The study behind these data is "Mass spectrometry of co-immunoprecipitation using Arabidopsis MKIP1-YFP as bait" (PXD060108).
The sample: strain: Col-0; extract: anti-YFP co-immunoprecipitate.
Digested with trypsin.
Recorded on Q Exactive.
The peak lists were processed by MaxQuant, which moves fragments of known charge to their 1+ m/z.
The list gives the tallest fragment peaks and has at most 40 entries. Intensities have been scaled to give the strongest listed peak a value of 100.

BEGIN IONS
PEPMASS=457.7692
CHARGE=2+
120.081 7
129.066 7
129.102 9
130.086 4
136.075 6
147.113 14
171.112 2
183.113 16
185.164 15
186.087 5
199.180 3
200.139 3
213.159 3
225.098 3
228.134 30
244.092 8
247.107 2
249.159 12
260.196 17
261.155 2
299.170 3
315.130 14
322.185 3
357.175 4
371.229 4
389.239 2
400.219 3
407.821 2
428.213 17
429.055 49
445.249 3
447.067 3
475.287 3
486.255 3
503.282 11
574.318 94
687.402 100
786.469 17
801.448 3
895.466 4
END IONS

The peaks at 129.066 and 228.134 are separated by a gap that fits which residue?
The gap is 99.068, which matches valine (V), residue mass 99.068.

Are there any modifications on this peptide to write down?
No, none.

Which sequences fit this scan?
{"GAVLANELK": "99%"}

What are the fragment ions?
129.07 [b2], 129.10 [y1-H2O], 130.09 [y1-NH3], 147.11 [y1], 171.11 [internal AV], 185.16 [internal VL-CO], 186.09 [internal AN], 200.14 [a3], 213.16 [internal VL], 228.13 [b3], 244.09 [internal NE], 260.20 [y2], 299.17 [internal LAN], 315.13 [internal ANE], 357.18 [internal NEL], 371.23 [y3-H2O], 389.24 [y3], 428.21 [internal LANE], 486.26 [y4-NH3], 503.28 [y4], 574.32 [y5], 687.40 [y6], 786.47 [y7]

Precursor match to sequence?
The computed m/z is 457.7689; the error is therefore +0.6 ppm.

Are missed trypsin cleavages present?
There are none.